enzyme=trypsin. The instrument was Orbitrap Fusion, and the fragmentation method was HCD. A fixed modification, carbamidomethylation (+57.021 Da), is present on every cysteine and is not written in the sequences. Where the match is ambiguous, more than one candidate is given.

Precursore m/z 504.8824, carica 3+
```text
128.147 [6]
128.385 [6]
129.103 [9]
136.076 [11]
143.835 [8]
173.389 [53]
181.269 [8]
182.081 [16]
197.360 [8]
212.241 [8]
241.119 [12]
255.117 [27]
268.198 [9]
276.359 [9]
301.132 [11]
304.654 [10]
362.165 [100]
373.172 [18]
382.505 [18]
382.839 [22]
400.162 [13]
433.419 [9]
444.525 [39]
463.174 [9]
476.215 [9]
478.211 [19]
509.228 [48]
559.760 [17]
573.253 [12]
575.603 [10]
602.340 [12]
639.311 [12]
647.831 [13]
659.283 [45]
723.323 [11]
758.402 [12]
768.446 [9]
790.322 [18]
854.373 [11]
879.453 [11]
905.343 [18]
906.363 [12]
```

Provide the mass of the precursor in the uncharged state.
The calculation (m/z − 1.00728) × 3 returns 1511.625 Da.

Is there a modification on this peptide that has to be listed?
The answer is no.

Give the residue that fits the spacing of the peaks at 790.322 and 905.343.
The step is 115.021; aspartate (D) has residue mass 115.027 and matches it.

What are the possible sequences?
* HYAHVDMPGHADY | firm

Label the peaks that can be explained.
imm(Y) at 136.076, y1 at 182.081, b4^2 at 255.117, b2 at 301.132, b5^2 at 304.654, b6^2 at 362.165, b8^2 at 476.215, b4 at 509.228, b10^2 at 573.253, y6 at 659.283, b6 at 723.323, y7 at 790.322, b7 at 854.373, y8 at 905.343